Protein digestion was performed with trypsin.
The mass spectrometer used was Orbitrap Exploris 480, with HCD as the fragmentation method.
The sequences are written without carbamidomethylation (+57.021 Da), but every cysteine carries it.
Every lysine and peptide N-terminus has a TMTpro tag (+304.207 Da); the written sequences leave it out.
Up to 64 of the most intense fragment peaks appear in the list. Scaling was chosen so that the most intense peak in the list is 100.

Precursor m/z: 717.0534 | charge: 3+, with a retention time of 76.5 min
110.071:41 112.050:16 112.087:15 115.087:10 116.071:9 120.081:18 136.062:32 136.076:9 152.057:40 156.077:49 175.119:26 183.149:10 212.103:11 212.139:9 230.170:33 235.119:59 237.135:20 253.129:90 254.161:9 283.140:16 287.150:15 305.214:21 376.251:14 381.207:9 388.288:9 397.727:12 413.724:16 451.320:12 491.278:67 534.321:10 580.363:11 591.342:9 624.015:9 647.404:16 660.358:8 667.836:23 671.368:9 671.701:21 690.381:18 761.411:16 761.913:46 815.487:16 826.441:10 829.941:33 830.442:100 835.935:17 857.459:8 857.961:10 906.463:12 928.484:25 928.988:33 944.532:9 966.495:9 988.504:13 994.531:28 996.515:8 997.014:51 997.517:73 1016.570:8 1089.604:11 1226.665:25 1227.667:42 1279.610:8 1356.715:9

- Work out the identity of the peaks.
  110.071 -> imm(H), 112.087 -> imm(R-NH3), 120.081 -> imm(F), 156.077 -> y1, 235.119 -> y2-H2O, 253.129 -> y2, 283.140 -> internal-PNA, 305.214 -> intact tag, 376.251 -> b1, 397.727 -> b4^2, 491.278 -> b2, 667.836 -> b9^2, 815.487 -> y7, 829.941 -> y14^2, 906.463 -> b5-NH3, 944.532 -> y8, 1226.665 -> y11

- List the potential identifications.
  ADFREPNAEVPRPIPH
Conf.: very strong

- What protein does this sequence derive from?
  OCIA domain-containing protein 1 (OCIAD1, Q9NX40), residues 5 to 20.